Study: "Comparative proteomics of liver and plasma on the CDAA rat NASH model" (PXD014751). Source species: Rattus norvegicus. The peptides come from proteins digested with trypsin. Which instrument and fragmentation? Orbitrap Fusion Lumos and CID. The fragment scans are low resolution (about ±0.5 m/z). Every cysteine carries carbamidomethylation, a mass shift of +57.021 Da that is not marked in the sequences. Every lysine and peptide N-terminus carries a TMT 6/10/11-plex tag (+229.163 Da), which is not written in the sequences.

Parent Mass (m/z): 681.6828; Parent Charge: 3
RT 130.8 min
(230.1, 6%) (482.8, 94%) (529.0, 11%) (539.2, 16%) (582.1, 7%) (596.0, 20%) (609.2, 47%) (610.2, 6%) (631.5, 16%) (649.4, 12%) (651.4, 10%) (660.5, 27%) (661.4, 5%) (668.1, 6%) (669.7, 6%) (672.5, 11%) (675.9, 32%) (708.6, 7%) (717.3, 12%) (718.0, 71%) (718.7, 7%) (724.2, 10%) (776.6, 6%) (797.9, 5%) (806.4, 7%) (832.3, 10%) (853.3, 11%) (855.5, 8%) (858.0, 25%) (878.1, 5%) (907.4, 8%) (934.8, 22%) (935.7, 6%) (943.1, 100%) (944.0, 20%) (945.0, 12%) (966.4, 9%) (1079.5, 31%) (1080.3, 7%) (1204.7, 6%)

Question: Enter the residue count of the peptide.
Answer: The peptide is 12 residues long.

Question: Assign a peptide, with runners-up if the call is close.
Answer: VYKDLLEDCCNR, almost certain, 99%

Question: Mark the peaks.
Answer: b4²⁺ at 482.8, b5²⁺ at 539.2, b6²⁺ at 596.0, y4 at 609.2, y4+i at 610.2, b7-H2O²⁺ at 651.4, b7²⁺ at 660.5, precursor-H2O³⁺ at 675.9, b8²⁺ at 718.0, y5 at 724.2, y10²⁺ at 776.6, b9²⁺ at 797.9, y6 at 853.3, y11²⁺ at 858.0, b10²⁺ at 878.1, b11²⁺ at 934.8, y7 at 966.4, y8 at 1079.5, y8+i at 1080.3